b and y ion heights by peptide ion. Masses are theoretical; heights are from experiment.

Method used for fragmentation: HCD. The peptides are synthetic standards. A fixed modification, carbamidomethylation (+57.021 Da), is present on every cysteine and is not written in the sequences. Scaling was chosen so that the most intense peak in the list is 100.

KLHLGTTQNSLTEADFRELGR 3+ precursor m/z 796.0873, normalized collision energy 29
#1 175.119 (14) y1
#2 242.186 (4) b2
#3 345.224 (4) y3
#4 379.245 (16) b3
#5 389.222 (34) y6^2
#6 482.254 (4) y8^2
#7 492.329 (15) b4
#8 540.793 (2) b10^2
#9 597.299 (2) y10^2
#10 653.841 (3) y11^2
#11 754.379 (5) y13^2
#12 777.437 (11) y6
#13 818.408 (4) y14^2
#14 868.932 (11) y15^2
#15 919.456 (15) y16^2
#16 947.966 (100) y17^2
#17 1004.508 (57) y18^2
#18 1073.038 (14) y19^2
#19 1129.580 (7) y20^2

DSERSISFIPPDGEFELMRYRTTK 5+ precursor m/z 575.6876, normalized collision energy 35
#1 147.113 (100) y1
#2 203.066 (8) b2
#3 248.160 (38) y2
#4 388.183 (5) b7^2
#5 488.210 (9) b4
#6 534.803 (25) y8^2
#7 575.242 (13) b5
#8 581.622 (34) y14^3
#9 599.324 (20) y9^2
#10 613.973 (58) y15^3
#11 615.312 (11) b11^2
#12 668.373 (9) y5
#13 672.858 (30) y10^2
#14 688.326 (10) b6
#15 737.380 (9) y11^2
#16 765.890 (81) y12^2
#17 767.396 (17) y19^3
#18 775.358 (40) b7
#19 823.404 (71) y13^2
#20 848.441 (10) y21^3
#21 871.930 (96) y14^2
#22 922.427 (86) b8
#23 1035.510 (17) b9

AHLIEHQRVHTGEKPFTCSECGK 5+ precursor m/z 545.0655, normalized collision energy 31
#1 147.113 (15) y1
#2 204.134 (10) y2
#3 209.103 (100) b2
#4 322.187 (20) b3
#5 351.190 (8) b6^2
#6 364.165 (26) y3
#7 370.639 (7) y6^2
#8 407.892 (11) b10^3
#9 421.163 (5) y7^2
#10 435.271 (10) b4
#11 493.208 (13) y4
#12 493.270 (14) b8^2
#13 500.887 (6) y13^3
#14 543.223 (10) y9^2
#15 564.314 (12) b5
#16 580.240 (40) y5
#17 607.271 (11) y10^2
#18 611.334 (10) b10^2
#19 631.630 (7) y16^3
#20 674.316 (19) y17^3
#21 700.303 (16) y12^2
#22 720.002 (12) y18^3
#23 740.270 (39) y6
#24 750.827 (12) y13^2
#25 763.016 (18) y19^3
#26 841.318 (19) y7
#27 1085.439 (13) y9

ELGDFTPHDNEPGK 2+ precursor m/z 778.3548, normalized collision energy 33
#1 147.113 (11) y1
#2 204.134 (14) y2
#3 243.134 (10) b2
#4 300.155 (1) b3
#5 301.187 (73) y3
#6 398.683 (8) y7^2
#7 415.182 (7) b4
#8 430.230 (2) y4
#9 447.209 (22) y8^2
#10 497.733 (4) y9^2
#11 544.273 (13) y5
#12 562.251 (6) b5
#13 571.267 (5) y10^2
#14 628.265 (1) b11^2
#15 628.781 (3) y11^2
#16 657.291 (11) y12^2
#17 659.299 (17) y6
#18 663.298 (4) b6
#19 713.833 (4) y13^2
#20 760.351 (5) b7
#21 796.358 (18) y7
#22 893.411 (100) y8
#23 897.410 (2) b8
#24 994.459 (18) y9
#25 1012.437 (2) b9
#26 1126.480 (3) b10
#27 1141.527 (11) y10
#28 1255.523 (9) b11
#29 1256.554 (7) y11
#30 1313.576 (18) y12

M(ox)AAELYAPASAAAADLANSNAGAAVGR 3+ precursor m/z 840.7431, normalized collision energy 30
#1 175.119 (12) y1
#2 219.080 (15) b2
#3 232.140 (46) y2
#4 290.117 (14) b3
#5 331.209 (9) y3
#6 402.246 (15) y4
#7 419.159 (14) b4
#8 530.305 (36) y6
#9 532.244 (13) b5
#10 601.342 (8) y7
#11 695.307 (26) b6
#12 715.385 (37) y8
#13 766.344 (58) b7
#14 802.417 (41) y9
#15 916.460 (100) y10
#16 934.434 (9) b9
#17 987.497 (83) y11
#18 1100.581 (32) y12
#19 1215.608 (29) y13

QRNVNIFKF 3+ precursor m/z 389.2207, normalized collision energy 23
#1 166.086 (32) y1
#2 200.109 (4) b3^2
#3 249.643 (12) b4^2
#4 277.670 (13) y4^2
#5 285.167 (3) b2
#6 294.181 (49) y2
#7 306.664 (35) b5^2
#8 363.206 (4) b6^2
#9 399.210 (58) b3
#10 441.248 (100) y7^2
#11 441.250 (100) y3
#12 498.278 (48) b4
#13 500.788 (4) b8^2
#14 519.298 (8) y8^2
#15 554.334 (51) y4
#16 612.321 (67) b5
#17 668.377 (36) y5
#18 725.405 (3) b6
#19 872.474 (5) b7

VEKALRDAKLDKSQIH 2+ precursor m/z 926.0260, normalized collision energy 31
#1 156.077 (33) y1
#2 229.118 (1) b2
#3 269.161 (16) y2
#4 357.213 (1) b3
#5 397.219 (4) y3
#6 428.250 (3) b4
#7 484.251 (11) y4
#8 506.301 (1) b9^2
#9 541.334 (1) b5
#10 562.843 (1) b10^2
#11 612.346 (19) y5
#12 620.356 (3) b11^2
#13 684.404 (7) b12^2
#14 697.436 (4) b6
#15 727.373 (5) y6
#16 727.920 (4) b13^2
#17 747.923 (2) y13^2
#18 791.949 (30) b14^2
#19 811.970 (14) y14^2
#20 812.462 (19) b7
#21 840.457 (9) y7
#22 848.491 (100) b15^2
#23 876.492 (1) y15^2
#24 883.500 (4) b8
#25 968.552 (1) y8
#26 1011.595 (8) b9
#27 1039.589 (5) y9
#28 1124.679 (5) b10
#29 1154.616 (1) y10
#30 1239.706 (23) b11
#31 1310.718 (1) y11
#32 1367.801 (8) b12
#33 1423.802 (1) y12
#34 1454.833 (2) b13
#35 1494.839 (1) y13
#36 1582.891 (4) b14
#37 1695.975 (4) b15